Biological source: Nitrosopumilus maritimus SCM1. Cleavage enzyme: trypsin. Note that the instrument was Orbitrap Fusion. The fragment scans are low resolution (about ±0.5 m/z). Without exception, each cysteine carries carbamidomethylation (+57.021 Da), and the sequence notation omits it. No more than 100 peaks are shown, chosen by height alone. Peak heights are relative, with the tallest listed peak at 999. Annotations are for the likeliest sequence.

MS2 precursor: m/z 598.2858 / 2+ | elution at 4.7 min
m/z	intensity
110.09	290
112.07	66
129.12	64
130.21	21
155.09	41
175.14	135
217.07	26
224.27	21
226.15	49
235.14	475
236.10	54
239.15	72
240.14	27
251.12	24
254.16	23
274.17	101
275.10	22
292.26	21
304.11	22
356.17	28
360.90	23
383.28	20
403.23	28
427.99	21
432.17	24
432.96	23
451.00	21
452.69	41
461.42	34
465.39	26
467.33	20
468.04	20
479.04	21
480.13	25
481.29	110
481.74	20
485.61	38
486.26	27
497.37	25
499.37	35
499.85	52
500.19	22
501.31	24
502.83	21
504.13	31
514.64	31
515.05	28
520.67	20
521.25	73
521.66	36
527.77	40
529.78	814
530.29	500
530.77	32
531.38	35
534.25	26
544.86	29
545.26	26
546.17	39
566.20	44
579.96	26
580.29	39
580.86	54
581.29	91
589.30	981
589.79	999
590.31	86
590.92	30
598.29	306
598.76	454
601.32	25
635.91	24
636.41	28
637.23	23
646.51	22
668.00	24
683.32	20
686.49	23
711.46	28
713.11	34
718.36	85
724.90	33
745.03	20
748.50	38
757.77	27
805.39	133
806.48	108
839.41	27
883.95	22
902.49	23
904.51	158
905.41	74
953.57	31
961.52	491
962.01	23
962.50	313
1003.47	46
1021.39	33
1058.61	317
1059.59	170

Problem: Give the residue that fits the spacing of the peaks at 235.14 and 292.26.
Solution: That is a gap of 57.12, so it matches glycine (G) (residue mass 57.02).

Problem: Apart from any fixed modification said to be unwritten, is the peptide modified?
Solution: No modification to report.

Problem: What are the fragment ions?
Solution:
mz,ion
175.14,y1
217.07,b2-H2O
235.14,b2
274.17,b3-H2O
292.26,b3
304.11,y2
467.33,y3
481.29,y8(2+)
529.78,y9(2+)
581.29,y4
589.30,p-H2O(2+)
711.46,b7-H2O
718.36,y5
805.39,y6
904.51,y7
905.41,y7 iso1
961.52,y8
1003.47,b9-H2O
1021.39,b9
1058.61,y9
1059.59,y9 iso1

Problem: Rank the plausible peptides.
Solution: HPGVSHNYER [0.99]

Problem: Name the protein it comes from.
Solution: siroheme decarboxylase (Nmar_0512, A9A1Z5), residues 91 to 100.

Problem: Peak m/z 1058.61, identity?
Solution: m/z 1058.61, ion y9, the last 9 residues (PGVSHNYER), charge 1+.

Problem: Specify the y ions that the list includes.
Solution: y1, y2, y3, y4, y5, y6, y7, y8 and y9.

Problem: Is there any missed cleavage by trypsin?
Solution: The peptide contains none.